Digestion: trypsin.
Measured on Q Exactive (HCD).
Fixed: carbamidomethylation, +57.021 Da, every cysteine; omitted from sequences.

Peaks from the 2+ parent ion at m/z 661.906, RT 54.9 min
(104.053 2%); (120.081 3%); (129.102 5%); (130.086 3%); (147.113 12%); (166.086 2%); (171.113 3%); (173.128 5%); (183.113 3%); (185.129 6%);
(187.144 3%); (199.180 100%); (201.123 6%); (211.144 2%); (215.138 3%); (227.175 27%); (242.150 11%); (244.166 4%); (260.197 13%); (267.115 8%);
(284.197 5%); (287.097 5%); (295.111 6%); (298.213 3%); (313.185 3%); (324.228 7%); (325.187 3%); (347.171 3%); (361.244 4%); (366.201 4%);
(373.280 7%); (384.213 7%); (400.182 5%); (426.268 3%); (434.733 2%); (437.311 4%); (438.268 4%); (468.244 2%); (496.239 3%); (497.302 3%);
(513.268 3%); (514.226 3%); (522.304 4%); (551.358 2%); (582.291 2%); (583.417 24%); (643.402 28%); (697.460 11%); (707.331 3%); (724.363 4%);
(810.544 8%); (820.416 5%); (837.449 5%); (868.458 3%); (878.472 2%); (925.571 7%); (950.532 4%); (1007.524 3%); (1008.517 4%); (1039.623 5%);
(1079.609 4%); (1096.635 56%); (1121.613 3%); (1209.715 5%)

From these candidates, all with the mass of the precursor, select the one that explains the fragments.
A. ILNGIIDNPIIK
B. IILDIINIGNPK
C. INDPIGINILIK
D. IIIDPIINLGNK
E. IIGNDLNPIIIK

E, sequence IIGNDLNPIIIK. Matching the b and y ions to the spectrum gives 8 for A, 5 for B, 6 for C, 4 for D and 15 for E.

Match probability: 0.99
Labelled peaks:
- y1-18, 129.102
- y1-17, 130.086
- y1, 147.113
- IG internal, 171.113
- a2, 199.180
- PI internal, 211.144
- b2, 227.175
- y2, 260.197
- b3, 284.197
- GND internal, 287.097
- PII internal, 324.228
- LNP internal, 325.187
- y3, 373.280
- IGND internal, 400.182
- PIII internal, 437.311
- LNPI internal, 438.268
- b5-17, 496.239
- b5, 513.268
- y5, 583.417
- y6, 697.460
- y7, 810.544
- b8-17, 820.416
- b8, 837.449
- y8, 925.571
- b9, 950.532
- y9, 1039.623
- y10-17, 1079.609
- y10, 1096.635
- y11, 1209.715